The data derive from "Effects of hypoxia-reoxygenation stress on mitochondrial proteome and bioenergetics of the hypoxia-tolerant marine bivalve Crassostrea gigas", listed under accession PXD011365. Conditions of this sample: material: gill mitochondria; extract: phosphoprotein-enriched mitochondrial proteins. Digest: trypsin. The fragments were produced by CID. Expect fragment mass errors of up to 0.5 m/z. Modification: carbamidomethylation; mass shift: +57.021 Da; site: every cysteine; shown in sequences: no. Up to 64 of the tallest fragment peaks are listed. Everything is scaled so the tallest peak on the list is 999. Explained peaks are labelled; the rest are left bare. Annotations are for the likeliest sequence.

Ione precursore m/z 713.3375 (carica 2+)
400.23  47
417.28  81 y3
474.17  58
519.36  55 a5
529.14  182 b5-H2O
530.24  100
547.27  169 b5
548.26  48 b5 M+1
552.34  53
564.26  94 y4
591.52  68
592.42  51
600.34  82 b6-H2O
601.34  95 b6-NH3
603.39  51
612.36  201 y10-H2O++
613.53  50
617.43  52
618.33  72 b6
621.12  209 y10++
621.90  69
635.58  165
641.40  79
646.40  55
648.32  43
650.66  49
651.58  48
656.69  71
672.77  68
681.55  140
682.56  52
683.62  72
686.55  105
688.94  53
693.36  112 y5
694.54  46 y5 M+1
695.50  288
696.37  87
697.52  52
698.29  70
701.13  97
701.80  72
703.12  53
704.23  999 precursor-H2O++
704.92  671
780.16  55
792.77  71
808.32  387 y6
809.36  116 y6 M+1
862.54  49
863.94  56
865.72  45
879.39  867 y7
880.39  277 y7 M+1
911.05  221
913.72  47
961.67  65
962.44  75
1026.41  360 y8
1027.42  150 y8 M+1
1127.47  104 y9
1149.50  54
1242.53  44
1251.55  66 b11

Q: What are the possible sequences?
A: LANTFADEM(ox)LER, probability 99%

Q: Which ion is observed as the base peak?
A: m/z 704.23 is assigned as precursor-H2O++, that is, the whole peptide after loss of water.

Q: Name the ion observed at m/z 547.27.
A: You are looking at b5 at m/z 547.27, which corresponds to the first 5 residues (LANTF), charge 1+.

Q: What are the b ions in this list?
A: b5, b6 and b11.